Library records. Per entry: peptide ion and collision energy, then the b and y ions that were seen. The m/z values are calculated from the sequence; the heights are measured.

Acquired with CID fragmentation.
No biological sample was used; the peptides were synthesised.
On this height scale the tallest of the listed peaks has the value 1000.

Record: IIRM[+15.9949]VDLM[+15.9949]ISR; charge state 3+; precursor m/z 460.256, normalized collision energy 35
peak 175.1190 / 30 y1
peak 192.1419 / 20 b3(2+)
peak 227.1754 / 130 b2
peak 261.6389 / 100 y4(2+)
peak 262.1510 / 330 y2
peak 265.6596 / 50 b4(2+)
peak 315.1938 / 50 b5(2+)
peak 318.1809 / 430 y5(2+)
peak 372.7073 / 550 b6(2+)
peak 375.2350 / 890 y3
peak 383.2765 / 40 b3
peak 425.2286 / 70 y7(2+)
peak 429.2493 / 280 b7(2+)
peak 498.7463 / 10 y8(2+)
peak 502.7670 / 400 b8(2+)
peak 522.2704 / 690 y4
peak 530.3119 / 50 b4
peak 559.3090 / 150 b9(2+)
peak 576.7968 / 1000 y9(2+)
peak 602.8251 / 50 b10(2+)
peak 629.3803 / 80 b5
peak 633.3389 / 390 y10(2+)
peak 635.3545 / 260 y5
peak 744.4073 / 390 b6
peak 750.3815 / 130 y6
peak 857.4913 / 90 b7
peak 1004.5267 / 20 b8

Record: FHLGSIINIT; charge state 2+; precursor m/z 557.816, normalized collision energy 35
peak 233.1496 / 40 y2
peak 285.1346 / 20 b2
peak 347.1925 / 40 y3
peak 384.7238 / 20 b7(2+)
peak 398.2187 / 20 b3
peak 441.7452 / 280 b8(2+)
peak 460.2766 / 30 y4
peak 484.2822 / 450 y9(2+)
peak 498.2873 / 1000 b9(2+)
peak 542.2722 / 20 b5
peak 655.3562 / 70 b6
peak 768.4403 / 160 b7
peak 882.4832 / 450 b8
peak 995.5673 / 80 b9

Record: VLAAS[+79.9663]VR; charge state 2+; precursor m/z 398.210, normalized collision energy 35
peak 175.1190 / 10 y1
peak 213.1598 / 440 b2
peak 274.1874 / 20 y2
peak 284.1969 / 60 b3
peak 292.1336 / 10 y5(2+)
peak 348.6757 / 40 y6(2+)
peak 355.2340 / 30 b4
peak 441.1857 / 30 y3
peak 512.2228 / 80 y4
peak 583.2599 / 1000 y5
peak 696.3440 / 40 y6

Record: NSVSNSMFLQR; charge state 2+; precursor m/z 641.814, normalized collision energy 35
peak 202.0822 / 49 b2
peak 301.1506 / 259 b3
peak 303.1775 / 111 y2
peak 388.1827 / 161 b4
peak 391.2049 / 49 y6(2+)
peak 416.2616 / 210 y3
peak 448.2263 / 25 y7(2+)
peak 491.7424 / 62 y8(2+)
peak 502.2256 / 99 b5
peak 541.2766 / 1000 y9(2+)
peak 563.3300 / 370 y4
peak 584.7926 / 247 y10(2+)
peak 589.2576 / 86 b6
peak 694.3705 / 259 y5
peak 720.2981 / 62 b7
peak 781.4025 / 481 y6
peak 867.3665 / 49 b8
peak 895.4454 / 642 y7
peak 980.4506 / 49 b9
peak 982.4775 / 1000 y8
peak 1081.5459 / 222 y9
peak 1108.5092 / 62 b10

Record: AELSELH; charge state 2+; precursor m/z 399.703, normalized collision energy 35
peak 156.0768 / 20 y1
peak 201.0870 / 540 b2
peak 269.1608 / 50 y2
peak 299.6634 / 30 y5(2+)
peak 314.1711 / 170 b3
peak 364.1847 / 40 y6(2+)
peak 485.2354 / 340 y4
peak 530.2457 / 20 b5
peak 598.3195 / 1000 y5

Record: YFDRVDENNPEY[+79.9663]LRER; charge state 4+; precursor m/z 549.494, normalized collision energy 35
peak 311.1390 / 90 b2
peak 341.1714 / 20 b5(2+)
peak 348.1621 / 120 y7(3+)
peak 386.1764 / 30 y8(3+)
peak 398.6848 / 60 b6(2+)
peak 408.6918 / 30 y5(2+)
peak 424.1907 / 20 y9(3+)
peak 463.2061 / 20 b7(2+)
peak 467.2049 / 20 y10(3+)
peak 473.2131 / 30 y6(2+)
peak 505.5472 / 30 y11(3+)
peak 520.2276 / 60 b8(2+)
peak 521.7395 / 770 y7(2+)
peak 538.5700 / 60 y12(3+)
peak 573.3467 / 10 y4
peak 577.2491 / 90 b9(2+)
peak 578.7610 / 130 y8(2+)
peak 590.6038 / 40 y13(3+)
peak 628.9460 / 1000 y14(3+)
peak 635.7824 / 70 y9(2+)
peak 677.9689 / 510 y15(3+)
peak 681.3355 / 20 b5
peak 700.3037 / 50 y10(2+)
peak 757.8172 / 40 y11(2+)
peak 796.3624 / 20 b6
peak 816.3764 / 10 y5
peak 925.4050 / 20 b7
peak 1039.4480 / 20 b8
peak 1153.4908 / 10 b9

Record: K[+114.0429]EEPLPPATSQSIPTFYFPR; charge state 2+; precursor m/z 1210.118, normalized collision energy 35
peak 372.1878 / 20 b2
peak 419.2401 / 50 y3
peak 501.2303 / 80 b3
peak 582.3035 / 80 y4
peak 582.7984 / 20 b10(2+)
peak 628.3271 / 10 y10(2+)
peak 711.3672 / 390 b5
peak 729.3719 / 40 y5
peak 808.4199 / 10 b6
peak 830.4196 / 20 y6
peak 845.9360 / 40 b15(2+)
peak 854.9383 / 180 y15(2+)
peak 905.4727 / 10 b7
peak 927.4723 / 1000 y7
peak 960.0067 / 60 y17(2+)
peak 976.5098 / 50 b8
peak 1024.5281 / 80 y18(2+)
peak 1040.5564 / 60 y8
peak 1077.5575 / 90 b9
peak 1127.5884 / 80 y9
peak 1164.5895 / 50 b10
peak 1255.6470 / 50 y10
peak 1292.6481 / 40 b11
peak 1342.6790 / 80 y11
peak 1379.6802 / 30 b12
peak 1443.7267 / 100 y12
peak 1492.7642 / 470 b13
peak 1514.7638 / 40 y13
peak 1589.8170 / 10 b14
peak 1611.8165 / 50 y14
peak 1690.8646 / 70 b15
peak 1708.8694 / 820 y15
peak 1837.9331 / 30 b16
peak 1919.0061 / 90 y17

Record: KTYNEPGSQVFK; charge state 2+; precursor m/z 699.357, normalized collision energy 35
peak 230.1499 / 20 b2
peak 294.1812 / 120 y2
peak 393.2133 / 70 b3
peak 503.2536 / 30 y9(2+)
peak 507.2562 / 20 b4
peak 521.3082 / 30 y4
peak 552.7697 / 40 b10(2+)
peak 584.7853 / 10 y10(2+)
peak 608.3402 / 40 y5
peak 626.3038 / 20 b11(2+)
peak 635.3091 / 30 y11(2+)
peak 636.2988 / 250 b5
peak 665.3617 / 30 y6
peak 762.4145 / 1000 y7
peak 790.3730 / 20 b7
peak 877.4050 / 20 b8
peak 891.4570 / 110 y8
peak 1005.4636 / 220 b9
peak 1104.5320 / 190 b10
peak 1168.5634 / 260 y10
peak 1251.6005 / 140 b11
peak 1269.6110 / 310 y11

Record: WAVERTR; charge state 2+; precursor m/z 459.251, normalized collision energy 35
peak 175.1190 / 393 y1
peak 258.1237 / 929 b2
peak 276.1666 / 357 y2
peak 330.6930 / 500 y5(2+)
peak 357.1921 / 322 b3
peak 366.2116 / 714 y6(2+)
peak 372.1954 / 71 b6(2+)
peak 432.2677 / 1000 y3
peak 486.2347 / 179 b4
peak 561.3104 / 428 y4
peak 642.3358 / 357 b5
peak 660.3787 / 821 y5
peak 731.4158 / 286 y6
peak 743.3835 / 357 b6

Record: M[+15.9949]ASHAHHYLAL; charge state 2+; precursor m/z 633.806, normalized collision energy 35
peak 219.0798 / 93 b2
peak 316.2231 / 23 y3
peak 394.6665 / 93 b7(2+)
peak 443.1707 / 23 b4
peak 476.1982 / 535 b8(2+)
peak 479.2864 / 47 y4
peak 514.2078 / 70 b5
peak 524.7698 / 47 y9(2+)
peak 532.7402 / 837 b9(2+)
peak 560.2883 / 47 y10(2+)
peak 568.2587 / 1000 b10(2+)
peak 616.3453 / 488 y5
peak 651.2668 / 70 b6
peak 753.4042 / 47 y6
peak 788.3257 / 140 b7
peak 824.4413 / 23 y7
peak 951.3890 / 93 b8

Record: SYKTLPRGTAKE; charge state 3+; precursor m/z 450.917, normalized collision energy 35
peak 148.0604 / 150 y1
peak 240.6263 / 10 b4(2+)
peak 251.1026 / 90 b2
peak 276.1554 / 40 y2
peak 297.1683 / 10 b5(2+)
peak 331.1850 / 20 y6(2+)
peak 345.6947 / 10 b6(2+)
peak 347.1925 / 20 y3
peak 379.1976 / 60 b3
peak 379.7114 / 280 y7(2+)
peak 423.7452 / 110 b7(2+)
peak 436.2534 / 180 y8(2+)
peak 480.2453 / 50 b4
peak 486.7773 / 650 y9(2+)
peak 502.7798 / 30 b9(2+)
peak 505.2617 / 30 y5
peak 538.2984 / 190 b10(2+)
peak 550.8248 / 1000 y10(2+)
peak 593.3293 / 200 b5
peak 602.3458 / 670 b11(2+)
peak 632.3564 / 30 y11(2+)
peak 661.3628 / 20 y6
peak 690.3821 / 10 b6
peak 758.4155 / 100 y7
peak 871.4996 / 10 y8
peak 972.5472 / 30 y9
peak 1075.5895 / 20 b10